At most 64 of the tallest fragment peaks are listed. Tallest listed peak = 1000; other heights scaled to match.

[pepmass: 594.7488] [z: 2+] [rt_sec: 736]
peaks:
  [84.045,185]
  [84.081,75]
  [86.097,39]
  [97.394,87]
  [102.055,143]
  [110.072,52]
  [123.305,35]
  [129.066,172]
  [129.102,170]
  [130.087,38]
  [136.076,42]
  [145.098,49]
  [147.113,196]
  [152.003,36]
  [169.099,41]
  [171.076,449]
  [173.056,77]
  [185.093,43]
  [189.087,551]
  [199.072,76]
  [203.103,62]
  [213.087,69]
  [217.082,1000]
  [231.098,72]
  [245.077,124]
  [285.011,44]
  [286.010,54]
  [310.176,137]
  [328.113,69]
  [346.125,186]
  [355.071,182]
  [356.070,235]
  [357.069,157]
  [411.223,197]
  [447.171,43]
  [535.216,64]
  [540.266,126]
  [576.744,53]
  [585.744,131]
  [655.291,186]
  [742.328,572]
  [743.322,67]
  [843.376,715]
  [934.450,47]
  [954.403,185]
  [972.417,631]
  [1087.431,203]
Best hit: TDETSDETYK (confident)
Modified residues: none
Elemental formula: C48H73N11O24
Matched intensity: 77%
Residues whose order the peaks leave open: none
Marked peaks:
84.045: imm E-H2O
84.081: imm K-NH3
102.055: imm E
129.102: y1-H2O
130.087: y1-NH3
136.076: imm Y
147.113: y1
189.087: a2
199.072: b2-H2O
203.103: internal ET-CO
213.087: internal ET-H2O
217.082: b2
231.098: internal ET
245.077: internal DE
310.176: y2
328.113: b3-H2O
346.125: b3
411.223: y3
447.171: b4
535.216: y9-H2O^2
540.266: y4
585.744: precursor-H2O^2
655.291: y5
742.328: y6
843.376: y7
954.403: y8-H2O
972.417: y8
1087.431: y9

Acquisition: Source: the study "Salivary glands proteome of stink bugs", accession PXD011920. The sample: material: salivary glands (mature females); extract: soluble protein, trypsin digest. The enzyme used for digestion was trypsin. Spectrometer: Q Exactive Plus.